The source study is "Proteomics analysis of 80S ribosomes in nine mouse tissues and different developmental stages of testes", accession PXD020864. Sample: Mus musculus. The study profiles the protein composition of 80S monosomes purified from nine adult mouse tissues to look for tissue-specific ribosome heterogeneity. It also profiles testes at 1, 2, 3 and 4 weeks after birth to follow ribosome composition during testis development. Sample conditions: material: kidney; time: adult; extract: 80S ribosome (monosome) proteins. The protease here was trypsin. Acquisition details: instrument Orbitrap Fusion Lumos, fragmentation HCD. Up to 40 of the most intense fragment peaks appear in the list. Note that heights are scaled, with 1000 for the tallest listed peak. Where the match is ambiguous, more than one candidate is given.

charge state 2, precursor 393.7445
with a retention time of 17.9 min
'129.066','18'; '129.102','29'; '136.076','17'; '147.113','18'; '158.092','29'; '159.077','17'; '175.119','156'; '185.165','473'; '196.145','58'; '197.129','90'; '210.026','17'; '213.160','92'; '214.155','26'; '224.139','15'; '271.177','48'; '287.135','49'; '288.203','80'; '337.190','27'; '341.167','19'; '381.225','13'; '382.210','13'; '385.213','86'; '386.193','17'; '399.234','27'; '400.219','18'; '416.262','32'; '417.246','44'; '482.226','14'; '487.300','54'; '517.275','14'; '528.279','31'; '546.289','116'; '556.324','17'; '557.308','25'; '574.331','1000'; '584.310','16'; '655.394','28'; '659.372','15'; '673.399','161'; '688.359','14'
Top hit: LVSAQIR, very high, 99%
Molecular formula: C34H63N11O10 | Theoretical neutral mass: 785.4759 Da | Precursor error: -1.9 ppm | Share of listed intensity explained: 76% | Bond coverage: 6 of 6 | Observed mass: 785.474 Da
Labelled peaks:
- 574.331: y_5
- 185.165: a_2
- 673.399: y_6
- 175.119: y_1
- 213.160: b_2
- 288.203: y_2
- 487.300: y_4
- 287.135: int. SAQ
- 271.177: y_2-NH3
- 416.262: y_3
- 158.092: y_1-NH3
- 655.394: y_6-H2O
- 399.234: y_3-NH3
- 557.308: y_5-NH3
- 400.219: int. SAQI
- 159.077: int. SA
- 556.324: y_5-H2O